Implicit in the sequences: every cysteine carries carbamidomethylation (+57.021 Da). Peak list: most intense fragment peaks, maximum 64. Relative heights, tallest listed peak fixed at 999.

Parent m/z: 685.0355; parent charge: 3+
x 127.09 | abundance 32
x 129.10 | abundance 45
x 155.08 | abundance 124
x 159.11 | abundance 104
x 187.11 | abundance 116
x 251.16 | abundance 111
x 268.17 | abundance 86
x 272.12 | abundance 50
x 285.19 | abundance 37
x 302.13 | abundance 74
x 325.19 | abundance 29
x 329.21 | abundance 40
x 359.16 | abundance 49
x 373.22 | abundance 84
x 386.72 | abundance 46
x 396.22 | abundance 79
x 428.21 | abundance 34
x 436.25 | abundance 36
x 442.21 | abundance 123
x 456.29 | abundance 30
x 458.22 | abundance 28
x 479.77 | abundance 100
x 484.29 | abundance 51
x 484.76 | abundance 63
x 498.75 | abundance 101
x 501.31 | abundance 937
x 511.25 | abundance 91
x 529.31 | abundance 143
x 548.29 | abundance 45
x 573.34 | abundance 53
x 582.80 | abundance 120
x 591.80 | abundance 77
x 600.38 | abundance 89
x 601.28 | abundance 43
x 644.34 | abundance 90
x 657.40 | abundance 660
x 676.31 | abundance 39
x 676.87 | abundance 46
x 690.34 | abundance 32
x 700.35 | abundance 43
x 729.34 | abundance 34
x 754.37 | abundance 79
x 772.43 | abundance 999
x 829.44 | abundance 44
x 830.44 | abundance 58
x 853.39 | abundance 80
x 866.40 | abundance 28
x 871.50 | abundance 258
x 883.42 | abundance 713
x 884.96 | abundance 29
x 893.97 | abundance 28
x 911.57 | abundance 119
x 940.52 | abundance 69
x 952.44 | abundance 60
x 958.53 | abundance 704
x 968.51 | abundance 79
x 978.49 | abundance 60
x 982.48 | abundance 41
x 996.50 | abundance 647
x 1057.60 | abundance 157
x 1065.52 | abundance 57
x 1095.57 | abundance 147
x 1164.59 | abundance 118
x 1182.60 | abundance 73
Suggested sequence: [Delta:H(2)C(2)]-AGLQDKDEIVSVDGVPTRK
Reliability: 0.80
Runners-up: anything else (prob. 0.20)
Neutral mass: 2052.085 Da
Identified fragments:
x 127.09 | abundance 32 | assignment a2
x 129.10 | abundance 45 | assignment y1-H2O
x 155.08 | abundance 124 | assignment b2
x 159.11 | abundance 104 | assignment int(VS-CO)
x 187.11 | abundance 116 | assignment int(VS)
x 251.16 | abundance 111 | assignment y4²⁺
x 268.17 | abundance 86 | assignment b3
x 272.12 | abundance 50 | assignment int(VDG)
x 285.19 | abundance 37 | assignment none
x 302.13 | abundance 74 | assignment int(SVD)
x 325.19 | abundance 29 | assignment none
x 329.21 | abundance 40 | assignment y6²⁺
x 359.16 | abundance 49 | assignment int(DKD)
x 373.22 | abundance 84 | assignment none
x 386.72 | abundance 46 | assignment y7²⁺
x 396.22 | abundance 79 | assignment b4
x 428.21 | abundance 34 | assignment none
x 436.25 | abundance 36 | assignment y8²⁺
x 442.21 | abundance 123 | assignment b8²⁺
x 456.29 | abundance 30 | assignment none
x 458.22 | abundance 28 | assignment none
x 479.77 | abundance 100 | assignment y9²⁺
x 484.29 | abundance 51 | assignment y4-NH3
x 484.76 | abundance 63 | assignment none
x 498.75 | abundance 101 | assignment b9²⁺
x 501.31 | abundance 937 | assignment y4
x 511.25 | abundance 91 | assignment b5
x 529.31 | abundance 143 | assignment y10²⁺
x 548.29 | abundance 45 | assignment b10²⁺
x 573.34 | abundance 53 | assignment none
x 582.80 | abundance 120 | assignment b11-H2O²⁺
x 591.80 | abundance 77 | assignment b11²⁺
x 600.38 | abundance 89 | assignment y5
x 601.28 | abundance 43 | assignment none
x 644.34 | abundance 90 | assignment none
x 657.40 | abundance 660 | assignment y6
x 676.31 | abundance 39 | assignment none
x 676.87 | abundance 46 | assignment none
x 690.34 | abundance 32 | assignment b13-NH3²⁺
x 700.35 | abundance 43 | assignment none
x 729.34 | abundance 34 | assignment none
x 754.37 | abundance 79 | assignment b7
x 772.43 | abundance 999 | assignment y7
x 829.44 | abundance 44 | assignment y15²⁺
x 830.44 | abundance 58 | assignment none
x 853.39 | abundance 80 | assignment none
x 866.40 | abundance 28 | assignment b8-NH3
x 871.50 | abundance 258 | assignment y8
x 883.42 | abundance 713 | assignment b8
x 884.96 | abundance 29 | assignment y16-NH3²⁺
x 893.97 | abundance 28 | assignment none
x 911.57 | abundance 119 | assignment none
x 940.52 | abundance 69 | assignment y9-H2O
x 952.44 | abundance 60 | assignment none
x 958.53 | abundance 704 | assignment y9
x 968.51 | abundance 79 | assignment a9
x 978.49 | abundance 60 | assignment b9-H2O
x 982.48 | abundance 41 | assignment none
x 996.50 | abundance 647 | assignment b9
x 1057.60 | abundance 157 | assignment y10
x 1065.52 | abundance 57 | assignment none
x 1095.57 | abundance 147 | assignment b10
x 1164.59 | abundance 118 | assignment b11-H2O
x 1182.60 | abundance 73 | assignment b11

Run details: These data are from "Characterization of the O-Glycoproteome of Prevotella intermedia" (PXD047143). In terms of species, the sample is from Prevotella intermedia ATCC 25611 = DSM 20706. Conditions of this sample: strain: ATCC 25611. The proteins were cleaved with trypsin. MS instrument: Orbitrap Fusion Lumos.